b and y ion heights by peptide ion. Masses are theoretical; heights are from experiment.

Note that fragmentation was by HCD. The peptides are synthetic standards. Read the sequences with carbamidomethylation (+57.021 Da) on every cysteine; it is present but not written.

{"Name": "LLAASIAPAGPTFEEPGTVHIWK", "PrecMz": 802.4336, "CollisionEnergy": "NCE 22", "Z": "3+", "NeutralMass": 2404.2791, "productMz": [147.113, 227.175, 298.213, 333.192, 369.250, 446.276, 456.282, 469.266, 569.366, 583.335, 598.309, 640.403, 671.843, 722.367, 770.893, 783.451, 799.404, 883.449, 918.968, 937.525, 975.510, 1019.026, 1054.544, 1066.568, 1090.063], "relInt": [49, 667, 448, 85, 272, 24, 251, 121, 238, 66, 71, 218, 15, 29, 38, 31, 87, 999, 727, 207, 150, 189, 147, 81, 239], "ann": ["y1", "b2", "b3", "y2", "b4", "y3", "b5", "y8^2", "b6", "y4", "y10^2", "b7", "y11^2", "y12^2", "y13^2", "y6", "y14^2", "y16^2", "y17^2", "y8", "y18^2", "y19^2", "y20^2", "y9", "y21^2"]}

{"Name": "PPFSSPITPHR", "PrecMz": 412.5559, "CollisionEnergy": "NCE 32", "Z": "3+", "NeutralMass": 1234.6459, "productMz": [156.593, 175.119, 195.113, 205.119, 255.643, 312.178, 342.181, 360.711, 404.227, 409.231, 429.213, 510.278, 516.245, 613.298, 623.362, 720.415, 726.382, 807.447, 894.479], "relInt": [17, 293, 15, 219, 33, 155, 45, 22, 10, 999, 79, 486, 889, 38, 72, 53, 168, 15, 45], "ann": ["y2^2", "y1", "b2", "y3^2", "y4^2", "y2", "b3", "y6^2", "y7^2", "y3", "b4", "y4", "b5", "b6", "y5", "y6", "b7", "y7", "y8"]}

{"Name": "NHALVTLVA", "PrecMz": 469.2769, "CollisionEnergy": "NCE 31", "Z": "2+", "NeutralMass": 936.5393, "productMz": [189.123, 252.109, 318.677, 323.146, 436.230, 535.299, 636.346, 749.430], "relInt": [481, 295, 48, 538, 709, 532, 999, 394], "ann": ["y2", "b2", "b6^2", "b3", "b4", "b5", "b6", "b7"]}

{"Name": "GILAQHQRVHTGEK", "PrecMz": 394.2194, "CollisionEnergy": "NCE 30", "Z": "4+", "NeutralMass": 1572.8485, "productMz": [147.113, 171.113, 276.155, 276.156, 333.177, 364.528, 407.215, 413.730, 430.894, 434.225, 468.588, 477.759, 546.289, 571.283, 610.318, 645.837, 670.352, 826.453, 954.512, 1091.570], "relInt": [287, 347, 43, 43, 183, 123, 53, 100, 592, 291, 642, 367, 910, 103, 440, 999, 42, 72, 92, 45], "ann": ["y1", "b2", "y2", "y7^3", "y3", "y9^3", "y10^3", "y7^2", "y11^3", "y4", "y12^3", "y8^2", "y9^2", "y5", "y10^2", "y11^2", "y6", "y7", "y8", "y9"]}

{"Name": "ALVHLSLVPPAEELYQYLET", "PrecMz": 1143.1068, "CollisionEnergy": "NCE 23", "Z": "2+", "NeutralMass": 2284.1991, "productMz": [525.255, 534.340, 653.314, 734.456, 735.422, 816.377, 816.953, 833.524, 880.983, 962.514, 1019.056, 1083.578, 1227.710, 1452.689, 1469.836, 1632.900, 1760.958, 1924.021], "relInt": [57, 42, 81, 47, 54, 38, 65, 972, 446, 999, 842, 823, 38, 638, 139, 163, 150, 52], "ann": ["y4", "b5", "y5", "b7", "b14^2", "y6", "b15^2", "b8", "b16^2", "b17^2", "b18^2", "b19^2", "b12", "y12", "b14", "b15", "b16", "b17"]}

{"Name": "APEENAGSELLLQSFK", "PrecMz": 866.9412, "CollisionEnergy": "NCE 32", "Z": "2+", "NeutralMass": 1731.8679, "productMz": [147.113, 169.097, 294.181, 298.140, 381.213, 427.182, 509.272, 541.225, 612.262, 622.356, 669.284, 735.440, 831.423, 848.524, 885.358, 977.567, 998.443, 1064.599, 1111.527, 1121.620, 1192.657, 1224.611, 1306.700, 1435.743, 1564.785], "relInt": [159, 459, 208, 390, 535, 226, 476, 349, 193, 583, 19, 350, 343, 244, 90, 197, 119, 265, 120, 999, 469, 21, 418, 273, 224], "ann": ["y1", "b2", "y2", "b3", "y3", "b4", "y4", "b5", "b6", "y5", "b7", "y6", "y15^2", "y7", "b9", "y8", "b10", "y9", "b11", "y10", "y11", "b12", "y12", "y13", "y14"]}

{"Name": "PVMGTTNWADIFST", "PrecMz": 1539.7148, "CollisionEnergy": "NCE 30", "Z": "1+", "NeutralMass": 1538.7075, "productMz": [197.128, 328.169, 385.190, 486.238, 587.286, 701.329, 839.393, 887.408, 958.445, 1073.472, 1186.556, 1333.625], "relInt": [180, 125, 116, 235, 127, 418, 24, 398, 153, 999, 182, 44], "ann": ["b2", "b3", "b4", "b5", "b6", "b7", "y7", "b8", "b9", "b10", "b11", "b12"]}

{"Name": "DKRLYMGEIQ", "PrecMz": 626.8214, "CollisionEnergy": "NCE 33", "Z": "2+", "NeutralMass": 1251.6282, "productMz": [147.076, 244.129, 260.160, 400.230, 404.213, 432.723, 446.225, 497.245, 513.314, 553.787, 569.308, 676.378, 807.418, 864.440, 993.482, 1009.514, 1106.566], "relInt": [829, 209, 175, 58, 36, 34, 32, 663, 45, 331, 23, 107, 164, 107, 999, 30, 196], "ann": ["y1", "b2", "y2", "b3", "b6^2", "b7^2", "y4", "b8^2", "b4", "b9^2", "y9^2", "b5", "b6", "b7", "b8", "y8", "b9"]}